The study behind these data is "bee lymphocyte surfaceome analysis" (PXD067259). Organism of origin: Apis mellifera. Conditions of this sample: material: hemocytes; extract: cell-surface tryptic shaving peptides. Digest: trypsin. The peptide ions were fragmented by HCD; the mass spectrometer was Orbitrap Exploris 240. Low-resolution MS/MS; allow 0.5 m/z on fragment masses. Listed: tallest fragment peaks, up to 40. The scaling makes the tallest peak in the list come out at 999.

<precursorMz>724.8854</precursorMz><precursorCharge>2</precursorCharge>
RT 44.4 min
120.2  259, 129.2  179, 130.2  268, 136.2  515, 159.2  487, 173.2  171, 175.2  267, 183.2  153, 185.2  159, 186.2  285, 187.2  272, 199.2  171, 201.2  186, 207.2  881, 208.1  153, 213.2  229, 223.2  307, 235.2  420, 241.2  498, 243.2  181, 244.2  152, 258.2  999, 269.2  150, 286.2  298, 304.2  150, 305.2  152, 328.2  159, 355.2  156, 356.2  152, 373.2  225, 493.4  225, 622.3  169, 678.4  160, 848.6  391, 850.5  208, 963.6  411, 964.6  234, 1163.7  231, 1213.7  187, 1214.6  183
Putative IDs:
1. WVSILDIESTTGK (confidence 0.99)
PTMs: none | Chemical formula: C65H105N15O22 | Theoretical neutral mass: 1447.7559 Da | Mass error: +0.3 ppm | Matched intensity: 38% | Protein match: Phosphatidylserine synthase (410330, A0A7M7IKQ0) | Protein positions: 271-283 | Order not shown by the fragments: W1-V2, D6-I7, S9-T10, T11-K13
Identified fragments:
258.2: a2+
963.6: y9+
286.2: b2+
186.2: y2-H2O+
130.2: y1-NH3+
964.6: y9+ isotope
1163.7: y11+
373.2: b3+
493.4: y5+
850.5: y8+
129.2: y1-H2O+
622.3: y6+
355.2: b3-H2O+
305.2: y3+
269.2: b2-NH3+